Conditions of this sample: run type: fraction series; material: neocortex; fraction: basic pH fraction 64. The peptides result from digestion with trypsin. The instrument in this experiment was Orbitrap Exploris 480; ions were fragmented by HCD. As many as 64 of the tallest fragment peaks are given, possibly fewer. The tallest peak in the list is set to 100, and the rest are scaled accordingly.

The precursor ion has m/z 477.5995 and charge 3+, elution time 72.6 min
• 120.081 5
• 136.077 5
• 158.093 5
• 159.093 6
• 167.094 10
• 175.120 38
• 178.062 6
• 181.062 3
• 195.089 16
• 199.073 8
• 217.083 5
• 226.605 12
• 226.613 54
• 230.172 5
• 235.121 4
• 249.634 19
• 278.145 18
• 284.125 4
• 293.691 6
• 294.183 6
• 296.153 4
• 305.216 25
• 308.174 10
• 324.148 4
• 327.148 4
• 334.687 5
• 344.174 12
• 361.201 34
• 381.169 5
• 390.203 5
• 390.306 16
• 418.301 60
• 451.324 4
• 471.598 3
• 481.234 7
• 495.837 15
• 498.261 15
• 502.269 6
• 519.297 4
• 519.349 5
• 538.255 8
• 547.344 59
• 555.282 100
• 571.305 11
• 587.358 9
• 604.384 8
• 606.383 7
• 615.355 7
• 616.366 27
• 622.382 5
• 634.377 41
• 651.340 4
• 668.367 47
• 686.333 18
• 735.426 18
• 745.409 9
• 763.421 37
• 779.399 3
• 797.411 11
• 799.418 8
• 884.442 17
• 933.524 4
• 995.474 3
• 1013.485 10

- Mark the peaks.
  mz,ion
175.12,y1
361.20,y2
498.26,y3
249.63,y3^2+
555.28,y4
278.15,y4^2+
668.37,y5
334.69,y5^2+
797.41,y6
884.44,y7
1013.49,y8
418.30,b1
547.34,b2
634.38,b3
763.42,b4
933.52,b6
158.09,y1-17
344.17,y2-17
481.23,y3-17
538.26,y4-17
651.34,y5-17
779.40,y6-18
390.20,y6-18^2+
995.47,y8-18
616.37,b3-18
745.41,b4-18
390.31,a1
519.35,a2
606.38,a3
735.43,a4
471.60,precursor-18^3+
167.09,int. GH-28
195.09,int. GH
199.07,int. ES-18
217.08,int. ES
296.15,int. HW-28
308.17,int. LGH
324.15,int. HW
381.17,int. GHW
159.09,Imm-W
305.22,cleaved tag

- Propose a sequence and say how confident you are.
  * (+304.21)-LESELGHWR (confidence 99%)

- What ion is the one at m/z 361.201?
  The signal at m/z 361.201 corresponds to y2, namely the last 2 residues (WR), charge 1+.

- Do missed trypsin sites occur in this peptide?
  Missed sites: 0.

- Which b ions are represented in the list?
  b1, b2, b3, b4 and b6.

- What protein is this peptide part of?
  Thyroid hormone receptor interactor 11 (Trip11, B2RY51), residues 185 to 193.